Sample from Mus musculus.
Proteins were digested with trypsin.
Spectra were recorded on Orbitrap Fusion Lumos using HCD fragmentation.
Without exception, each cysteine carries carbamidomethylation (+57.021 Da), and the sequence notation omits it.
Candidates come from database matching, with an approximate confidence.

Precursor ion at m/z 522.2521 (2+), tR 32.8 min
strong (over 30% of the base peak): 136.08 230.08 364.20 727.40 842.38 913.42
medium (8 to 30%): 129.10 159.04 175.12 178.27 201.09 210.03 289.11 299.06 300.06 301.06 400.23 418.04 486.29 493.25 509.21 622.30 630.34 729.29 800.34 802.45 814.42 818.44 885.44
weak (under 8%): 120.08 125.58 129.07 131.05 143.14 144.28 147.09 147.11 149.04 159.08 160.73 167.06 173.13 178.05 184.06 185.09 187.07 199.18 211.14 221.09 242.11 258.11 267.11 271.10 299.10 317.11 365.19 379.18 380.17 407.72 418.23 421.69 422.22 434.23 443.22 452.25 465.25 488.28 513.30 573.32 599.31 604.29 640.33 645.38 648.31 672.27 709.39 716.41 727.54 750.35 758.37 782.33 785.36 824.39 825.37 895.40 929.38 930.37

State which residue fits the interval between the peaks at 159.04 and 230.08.
Peak-to-peak difference 71.04; matches alanine (A), residue mass 71.04.

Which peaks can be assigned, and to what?
147.11  y1
486.29  y4
573.32  y5
630.34  y6
727.40  y7
364.20  y7 2+
814.42  y8
407.72  y8 2+
159.04  b1
230.08  b2
317.11  b3
129.10  y1-H2O
709.39  y7-H2O
434.23  y9-H2O 2+
299.10  b3-H2O
131.05  a1
289.11  a3
242.11  internal SPG
452.25  internal PGSPL

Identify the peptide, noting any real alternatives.
[+43.0058]-DASPGSPLEK
Est. probability: 0.85
Alternatives: other, probability 0.15

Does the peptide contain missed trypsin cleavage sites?
No missed sites.

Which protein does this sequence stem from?
Hydroxymethylglutaryl-CoA synthase, mitochondrial (Hmgcs2, P54869), residues 428 to 437.

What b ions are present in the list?
b1, b2 and b3.